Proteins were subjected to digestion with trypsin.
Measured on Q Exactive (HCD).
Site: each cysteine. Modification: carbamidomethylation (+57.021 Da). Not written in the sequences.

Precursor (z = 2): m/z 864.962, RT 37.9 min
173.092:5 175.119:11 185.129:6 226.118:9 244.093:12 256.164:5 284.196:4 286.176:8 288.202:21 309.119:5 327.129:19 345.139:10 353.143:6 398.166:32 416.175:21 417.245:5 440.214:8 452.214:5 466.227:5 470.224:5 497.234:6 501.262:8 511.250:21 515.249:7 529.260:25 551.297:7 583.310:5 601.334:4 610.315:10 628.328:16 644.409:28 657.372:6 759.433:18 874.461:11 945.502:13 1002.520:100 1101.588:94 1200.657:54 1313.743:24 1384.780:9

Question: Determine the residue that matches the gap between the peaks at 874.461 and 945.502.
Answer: The separation is 71.041, consistent with alanine (A) at residue mass 71.037.

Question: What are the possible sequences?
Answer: GDATALVVGADDKVELR - very strong

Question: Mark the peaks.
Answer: y9+ = 1002.520, y10+ = 1101.588, y11+ = 1200.657, b5-H2O+ = 398.166, y5+ = 644.409, b6+ = 529.260, y12+ = 1313.743, b5+ = 416.175, b6-H2O+ = 511.250, y2+ = 288.202, b4-H2O+ = 327.129, y6+ = 759.433, b7+ = 628.328, y8+ = 945.502, b3+ = 244.093, y1+ = 175.119, y7+ = 874.461, b4+ = 345.139, b7-H2O+ = 610.315, y13+ = 1384.780, a6+ = 501.262, int. TAL = 286.176, y10++ = 551.297, y12++ = 657.372, int. AL = 185.129, y3+ = 417.245, int. AT = 173.092, int. VVG = 256.164, int. ALV = 284.196

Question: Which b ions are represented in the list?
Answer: b3, b4, b5, b6 and b7.

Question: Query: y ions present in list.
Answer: y1, y2, y3, y5, y6, y7, y8, y9, y10, y11, y12 and y13.

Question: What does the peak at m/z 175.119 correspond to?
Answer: m/z 175.119: y1+, the last residue (R), charge 1+.